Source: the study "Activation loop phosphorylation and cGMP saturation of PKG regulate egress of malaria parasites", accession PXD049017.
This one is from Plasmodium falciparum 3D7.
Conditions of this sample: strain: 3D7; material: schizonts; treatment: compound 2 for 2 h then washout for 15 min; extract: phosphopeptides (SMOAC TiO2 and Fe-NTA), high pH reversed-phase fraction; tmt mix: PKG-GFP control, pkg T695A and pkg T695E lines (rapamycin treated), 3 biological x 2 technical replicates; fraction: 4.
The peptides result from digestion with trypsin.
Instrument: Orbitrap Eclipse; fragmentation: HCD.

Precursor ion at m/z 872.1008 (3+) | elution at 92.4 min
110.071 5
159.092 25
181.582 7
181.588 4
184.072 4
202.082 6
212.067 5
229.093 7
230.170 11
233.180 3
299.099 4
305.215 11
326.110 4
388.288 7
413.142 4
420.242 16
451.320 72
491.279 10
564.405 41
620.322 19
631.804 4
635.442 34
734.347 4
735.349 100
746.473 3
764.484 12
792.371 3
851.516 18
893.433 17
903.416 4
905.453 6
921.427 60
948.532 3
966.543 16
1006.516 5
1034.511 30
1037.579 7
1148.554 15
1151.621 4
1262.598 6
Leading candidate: (tmtpro)-DAEDWLNNNSNADSEALK(tmtpro), very high, 99%
Elemental formula: C98[13C]14H174N26[15N]4O41; Theoretical neutral mass: 2613.2804 Da; Error: +0.1 ppm; Matched intensity: 89%; Bonds covered: 16 of 17; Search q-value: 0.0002; Precursor neutral mass: 2613.281 Da; Order not fixed by the main ion series: N9-S10
Explained peaks:
735.349 → b4
451.320 → y1
921.427 → b5
564.405 → y2
635.442 → y3
1034.511 → b6
159.092 → imm W
620.322 → b3
851.516 → y5
893.433 → a5
420.242 → b1
966.543 → y6
1148.554 → b7
764.484 → y4
305.215 → cleaved tag
491.279 → b2
229.093 → int(NN)
1037.579 → y7
1262.598 → b8
202.082 → int(NS)
1006.516 → a6
1151.621 → y8
184.072 → int(NS-H2O)
903.416 → b5-H2O
948.532 → y6-H2O
746.473 → y4-H2O